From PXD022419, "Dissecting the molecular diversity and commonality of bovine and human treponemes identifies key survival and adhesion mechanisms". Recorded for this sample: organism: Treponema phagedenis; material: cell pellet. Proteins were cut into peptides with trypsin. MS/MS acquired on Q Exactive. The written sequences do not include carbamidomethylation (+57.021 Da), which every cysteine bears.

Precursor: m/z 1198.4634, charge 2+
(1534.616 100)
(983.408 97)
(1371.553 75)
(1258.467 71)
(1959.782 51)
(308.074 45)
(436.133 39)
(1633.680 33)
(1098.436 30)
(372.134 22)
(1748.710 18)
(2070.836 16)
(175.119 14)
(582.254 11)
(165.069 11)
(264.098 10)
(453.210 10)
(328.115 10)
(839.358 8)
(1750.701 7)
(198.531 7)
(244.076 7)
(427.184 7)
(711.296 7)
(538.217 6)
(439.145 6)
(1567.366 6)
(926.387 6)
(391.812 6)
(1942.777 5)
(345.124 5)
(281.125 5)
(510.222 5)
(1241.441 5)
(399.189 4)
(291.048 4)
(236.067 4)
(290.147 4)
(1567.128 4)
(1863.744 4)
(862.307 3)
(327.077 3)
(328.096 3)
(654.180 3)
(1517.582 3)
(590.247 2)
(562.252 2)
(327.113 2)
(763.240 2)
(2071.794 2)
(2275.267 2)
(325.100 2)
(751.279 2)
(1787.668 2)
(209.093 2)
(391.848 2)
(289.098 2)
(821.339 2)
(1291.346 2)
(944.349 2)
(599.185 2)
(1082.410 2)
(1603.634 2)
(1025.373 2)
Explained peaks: {"y12+": 1534.616, "y8+": 983.408, "y11+": 1371.553, "y10+": 1258.467, "b2+": 308.074, "b3+": 436.133, "y13+": 1633.680, "y9+": 1098.436, "b3-CH4SO+": 372.134, "y14+": 1748.710, "y17-H2O+": 2070.836, "y1+": 175.119, "y4+": 582.254, "y3+": 453.210, "internal PDD": 328.115, "y6+": 839.358, "b2-CH4SO+": 244.076, "internal PDDV": 427.184, "y5+": 711.296, "y7+": 926.387, "y16-H2O+": 1942.777, "y10-NH3+": 1241.441, "y2+": 290.147, "y15+": 1863.744, "b7+": 862.307, "y12-NH3+": 1517.582, "internal PDDVY": 590.247, "b6+": 763.240, "internal CQ": 289.098, "y6-H2O+": 821.339, "b8+": 1025.373}
Assignment: M(ox)CQPDDVYLCDGSQEEYDR
Confidence: 99%
Modifications: oxidation on M1
Molecular formula: C96H142N26O40S3
Precursor error: +3.5 ppm
Intensity explained: 79%
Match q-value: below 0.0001
Measured neutral mass: 2394.912 Da
Order not fixed by the main ion series: M1-C2